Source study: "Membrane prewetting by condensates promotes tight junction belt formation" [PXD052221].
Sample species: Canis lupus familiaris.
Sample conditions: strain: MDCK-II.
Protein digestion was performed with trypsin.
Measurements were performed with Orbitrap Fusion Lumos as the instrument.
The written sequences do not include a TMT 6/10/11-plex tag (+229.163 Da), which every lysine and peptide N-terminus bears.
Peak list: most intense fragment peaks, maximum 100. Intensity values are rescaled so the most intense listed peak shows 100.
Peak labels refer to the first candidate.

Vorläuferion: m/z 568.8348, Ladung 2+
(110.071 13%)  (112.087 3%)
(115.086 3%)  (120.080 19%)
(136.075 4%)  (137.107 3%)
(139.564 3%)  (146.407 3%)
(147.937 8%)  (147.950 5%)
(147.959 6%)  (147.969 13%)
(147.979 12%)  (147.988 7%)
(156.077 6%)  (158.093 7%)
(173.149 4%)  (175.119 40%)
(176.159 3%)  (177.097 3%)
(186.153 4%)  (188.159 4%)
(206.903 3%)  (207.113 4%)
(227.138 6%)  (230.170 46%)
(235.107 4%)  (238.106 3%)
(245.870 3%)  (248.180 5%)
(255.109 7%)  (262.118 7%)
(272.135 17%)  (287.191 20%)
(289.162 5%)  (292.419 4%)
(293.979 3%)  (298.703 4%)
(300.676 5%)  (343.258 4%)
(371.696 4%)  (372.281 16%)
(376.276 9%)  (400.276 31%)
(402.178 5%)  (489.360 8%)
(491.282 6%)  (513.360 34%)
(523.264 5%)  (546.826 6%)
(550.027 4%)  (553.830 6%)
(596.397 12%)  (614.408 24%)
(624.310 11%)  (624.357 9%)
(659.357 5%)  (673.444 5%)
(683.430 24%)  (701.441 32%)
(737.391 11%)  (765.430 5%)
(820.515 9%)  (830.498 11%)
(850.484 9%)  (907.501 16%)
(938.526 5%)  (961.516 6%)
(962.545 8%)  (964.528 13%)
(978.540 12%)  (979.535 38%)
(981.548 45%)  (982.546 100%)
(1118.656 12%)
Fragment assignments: 230.170 [whole tag], 175.119 [y1+], 513.360 [b3+], 701.441 [b5+], 400.276 [b2+], 614.408 [b4+], 683.430 [b5-H2O+], 287.191 [b1+], 120.080 [immonium F], 272.135 [y2-NH3+], 372.281 [a2+], 596.397 [b4-H2O+], 830.498 [b6-H2O+], 737.391 [y6+], 624.310 [y5+], 850.484 [y7+], 962.545 [b7+], 158.093 [y1-NH3+], 673.444 [a5+], 289.162 [y2+], 523.264 [y4+], 112.087 [immonium R-NH3]
Peptide: GIITSFNR
Posterior probability: 99%
Molecular formula: C48[13C]4H86N13[15N]O14; Calculated mass: 1135.6552 Da; Matched intensity: 44%; Cleavages seen: 7 of 7; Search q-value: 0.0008